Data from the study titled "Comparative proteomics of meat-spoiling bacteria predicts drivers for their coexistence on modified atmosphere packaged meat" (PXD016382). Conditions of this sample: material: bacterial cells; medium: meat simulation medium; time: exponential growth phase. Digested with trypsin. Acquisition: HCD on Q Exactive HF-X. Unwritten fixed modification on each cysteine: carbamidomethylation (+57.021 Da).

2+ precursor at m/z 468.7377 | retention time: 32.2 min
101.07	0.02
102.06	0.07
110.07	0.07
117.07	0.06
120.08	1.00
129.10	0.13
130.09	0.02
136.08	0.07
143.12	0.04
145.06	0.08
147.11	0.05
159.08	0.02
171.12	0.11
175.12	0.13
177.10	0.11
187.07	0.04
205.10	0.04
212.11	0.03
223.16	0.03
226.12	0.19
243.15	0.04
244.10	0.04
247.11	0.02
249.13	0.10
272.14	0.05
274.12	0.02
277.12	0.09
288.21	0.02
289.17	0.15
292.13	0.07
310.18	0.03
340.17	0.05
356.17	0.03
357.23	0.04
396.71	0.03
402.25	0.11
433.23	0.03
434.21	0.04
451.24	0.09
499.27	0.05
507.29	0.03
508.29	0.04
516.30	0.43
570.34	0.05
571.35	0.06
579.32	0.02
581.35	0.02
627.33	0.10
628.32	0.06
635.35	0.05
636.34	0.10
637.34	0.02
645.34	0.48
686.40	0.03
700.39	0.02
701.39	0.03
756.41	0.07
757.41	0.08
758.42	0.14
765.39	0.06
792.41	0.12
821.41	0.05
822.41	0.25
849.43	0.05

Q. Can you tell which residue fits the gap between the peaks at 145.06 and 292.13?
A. That is a gap of 147.07, so it matches phenylalanine (F) (residue mass 147.07).

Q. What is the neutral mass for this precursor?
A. Neutral mass: 935.461 Da; formula: (m/z − 1.00728) × 2.

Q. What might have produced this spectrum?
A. SGFENINR (prob. 0.99)

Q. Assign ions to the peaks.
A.
m/z 102.06: immonium E
m/z 117.07: a2
m/z 120.08: immonium F
m/z 145.06: b2
m/z 175.12: y1
m/z 177.10: internal GF-28
m/z 205.10: internal GF
m/z 244.10: internal EN
m/z 249.13: internal FE-28
m/z 272.14: y2-17
m/z 274.12: b3-18
m/z 277.12: internal FE
m/z 289.17: y2
m/z 292.13: b3
m/z 396.71: y6^2+
m/z 402.25: y3
m/z 499.27: y4-17
m/z 516.30: y4
m/z 627.33: y5-18
m/z 628.32: y5-17
m/z 645.34: y5
m/z 792.41: y6
m/z 849.43: y7

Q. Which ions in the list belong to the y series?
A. y1, y2, y3, y4, y5, y6 and y7.

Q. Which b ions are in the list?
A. b2 and b3.

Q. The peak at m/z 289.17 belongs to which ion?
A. Assignment for m/z 289.17: y2, i.e. the last 2 residues (NR), charge 1+.